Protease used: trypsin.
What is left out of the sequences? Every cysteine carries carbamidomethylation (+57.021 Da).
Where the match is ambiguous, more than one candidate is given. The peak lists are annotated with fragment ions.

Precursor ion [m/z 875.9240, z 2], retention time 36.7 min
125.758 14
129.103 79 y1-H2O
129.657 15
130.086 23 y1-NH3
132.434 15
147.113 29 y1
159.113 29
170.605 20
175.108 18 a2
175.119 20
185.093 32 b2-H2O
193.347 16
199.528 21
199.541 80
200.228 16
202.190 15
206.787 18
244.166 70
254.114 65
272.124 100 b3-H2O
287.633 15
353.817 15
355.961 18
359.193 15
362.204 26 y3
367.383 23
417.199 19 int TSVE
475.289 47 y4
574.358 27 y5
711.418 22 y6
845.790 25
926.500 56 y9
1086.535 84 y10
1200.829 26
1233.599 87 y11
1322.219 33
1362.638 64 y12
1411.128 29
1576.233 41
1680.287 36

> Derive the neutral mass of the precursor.
A neutral mass of 1749.833 Da follows from (m/z − 1.00728) × 2.

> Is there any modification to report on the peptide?
No, there is none to report.

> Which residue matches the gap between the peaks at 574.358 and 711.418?
Gap 137.060: histidine (H), residue mass 137.059.

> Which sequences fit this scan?
TTSVEFCGGTHVLNTK - 99%

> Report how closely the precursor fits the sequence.
From the calculated m/z, 875.9251, an error of -1.2 ppm follows.